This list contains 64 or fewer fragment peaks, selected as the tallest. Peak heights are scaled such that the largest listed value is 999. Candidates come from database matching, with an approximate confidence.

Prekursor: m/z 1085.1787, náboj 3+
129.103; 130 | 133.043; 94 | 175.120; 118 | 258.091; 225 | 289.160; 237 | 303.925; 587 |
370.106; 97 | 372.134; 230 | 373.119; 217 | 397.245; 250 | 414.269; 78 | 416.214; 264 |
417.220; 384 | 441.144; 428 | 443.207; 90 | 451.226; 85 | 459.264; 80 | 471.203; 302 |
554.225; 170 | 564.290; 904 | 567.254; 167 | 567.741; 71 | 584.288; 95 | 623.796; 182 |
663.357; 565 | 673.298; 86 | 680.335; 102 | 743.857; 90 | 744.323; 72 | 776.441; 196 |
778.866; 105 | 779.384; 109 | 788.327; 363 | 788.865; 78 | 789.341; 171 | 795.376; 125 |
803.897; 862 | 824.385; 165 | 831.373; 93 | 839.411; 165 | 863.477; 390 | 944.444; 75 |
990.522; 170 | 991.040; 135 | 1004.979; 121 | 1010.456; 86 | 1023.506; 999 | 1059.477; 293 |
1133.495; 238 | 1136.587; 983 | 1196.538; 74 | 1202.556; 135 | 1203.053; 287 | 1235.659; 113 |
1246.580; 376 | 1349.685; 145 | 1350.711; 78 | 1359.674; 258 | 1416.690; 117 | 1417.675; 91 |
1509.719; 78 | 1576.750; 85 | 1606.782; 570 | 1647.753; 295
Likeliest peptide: TKGEPC[Carbamidomethyl]DPTFILGC[Carbamidomethyl]APC[Carbamidomethyl]NVIC[Carbamidomethyl]SIVFQNR (prob. 0.99)
Elemental formula: C139H221N39O43S4 | Intensity explained: 75% | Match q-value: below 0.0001 | Source protein: unspecific monooxygenase (Cyp2c65, Q148B1) | Taxon: Mus musculus
Fragment annotation:
129.103; 130 (?) | 133.043; 94 (imm. C(cam)) | 175.120; 118 (y1) | 258.091; 225 (internal PC[Carbamidomethyl]) | 289.160; 237 (y2) | 303.925; 587 (?) |
370.106; 97 (?) | 372.134; 230 (internal PC[Carbamidomethyl]N) | 373.119; 217 (internal PC[Carbamidomethyl]D) | 397.245; 250 (?) | 414.269; 78 (?) | 416.214; 264 (b4) |
417.220; 384 (y3) | 441.144; 428 (?) | 443.207; 90 (?) | 451.226; 85 (?) | 459.264; 80 (internal PTFI) | 471.203; 302 (internal PC[Carbamidomethyl]NV) |
554.225; 170 (?) | 564.290; 904 (y4) | 567.254; 167 (b10 2+) | 567.741; 71 (?) | 584.288; 95 (internal PC[Carbamidomethyl]NVI) | 623.796; 182 (b11 2+) |
663.357; 565 (y5) | 673.298; 86 (b6) | 680.335; 102 (b12 2+) | 743.857; 90 (?) | 744.323; 72 (internal PC[Carbamidomethyl]NVIC[Carbamidomethyl]) | 776.441; 196 (y6) |
778.866; 105 (?) | 779.384; 109 (?) | 788.327; 363 (b7) | 788.865; 78 (b14 2+) | 789.341; 171 (?) | 795.376; 125 (y13-NH3 2+) |
803.897; 862 (y13 2+) | 824.385; 165 (b15 2+) | 831.373; 93 (?) | 839.411; 165 (y14 2+) | 863.477; 390 (y7) | 944.444; 75 (?) |
990.522; 170 (?) | 991.040; 135 (?) | 1004.979; 121 (?) | 1010.456; 86 (?) | 1023.506; 999 (y8) | 1059.477; 293 (b19 2+) |
1133.495; 238 (b10) | 1136.587; 983 (y9) | 1196.538; 74 (?) | 1202.556; 135 (?) | 1203.053; 287 (?) | 1235.659; 113 (y10) |
1246.580; 376 (b11) | 1349.685; 145 (y11) | 1350.711; 78 (?) | 1359.674; 258 (b12) | 1416.690; 117 (b13) | 1417.675; 91 (?) |
1509.719; 78 (y12) | 1576.750; 85 (y27 2+) | 1606.782; 570 (y13) | 1647.753; 295 (b15)

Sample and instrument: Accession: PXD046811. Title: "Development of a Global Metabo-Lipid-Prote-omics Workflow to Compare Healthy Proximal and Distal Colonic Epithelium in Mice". Organism of origin: Mus musculus. Conditions of this sample: genotype: wild type; health: healthy. The proteins underwent trypsin digestion. The fragmentation method was HCD, and the measurements were made on Q Exactive HF-X.